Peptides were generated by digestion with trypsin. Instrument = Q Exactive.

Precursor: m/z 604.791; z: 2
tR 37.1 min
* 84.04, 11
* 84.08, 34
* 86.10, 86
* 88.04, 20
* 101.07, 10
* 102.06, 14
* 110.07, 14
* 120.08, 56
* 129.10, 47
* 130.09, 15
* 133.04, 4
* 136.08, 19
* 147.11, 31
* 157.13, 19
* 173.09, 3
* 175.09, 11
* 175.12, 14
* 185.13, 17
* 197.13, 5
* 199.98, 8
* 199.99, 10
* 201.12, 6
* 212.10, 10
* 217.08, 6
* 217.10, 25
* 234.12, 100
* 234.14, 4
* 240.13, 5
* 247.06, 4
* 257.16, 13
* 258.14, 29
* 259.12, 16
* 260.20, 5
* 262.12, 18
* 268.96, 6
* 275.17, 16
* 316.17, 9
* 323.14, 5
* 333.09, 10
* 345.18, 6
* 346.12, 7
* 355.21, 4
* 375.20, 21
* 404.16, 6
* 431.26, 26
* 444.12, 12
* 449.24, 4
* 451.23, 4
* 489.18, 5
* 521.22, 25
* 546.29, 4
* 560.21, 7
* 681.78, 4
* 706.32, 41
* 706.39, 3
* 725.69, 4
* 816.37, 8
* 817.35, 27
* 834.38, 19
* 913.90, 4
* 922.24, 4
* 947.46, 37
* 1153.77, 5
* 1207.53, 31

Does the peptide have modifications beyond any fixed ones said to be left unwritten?
Yes. Present: carbamidomethylation on C5 and deamidation on N6.

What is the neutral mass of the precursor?
Taking the proton mass 1.00728 off the m/z and then multiplying by 2 gives 1207.567 Da.

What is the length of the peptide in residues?
Number of residues: 10.

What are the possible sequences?
NFLQC[Carbamidomethyl]N[Deamidated]GVQK - very strong, 99%

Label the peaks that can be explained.
147.11 y1+, 275.17 y2+, 431.26 y4+, 546.29 y5+, 706.32 y6+, 834.38 y7+, 947.46 y8+, 262.12 b2+, 375.20 b3+, 129.10 y1-H2O+, 130.09 y1-NH3+, 257.16 y2-H2O+, 258.14 y2-NH3+, 817.35 y7-NH3+, 234.12 a2+, 333.09 C[Carbamidomethyl]N[Deamidated]G internal, 84.04 Imm-Q-NH3, 84.08 Imm-K-NH3, 86.10 Imm-L/I, 101.07 Imm-Q, 120.08 Imm-F, 133.04 Imm-C(cam)

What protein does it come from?
Phosphoribosylformylglycinamidine synthase (TPHV1_270015, A0A0B7GUA7, Treponema phagedenis), residues 27 to 36 (shared; other genes: 1).

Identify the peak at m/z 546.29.
Peak m/z 546.29 -> y5+: the last 5 residues (NGVQK), charge 1+.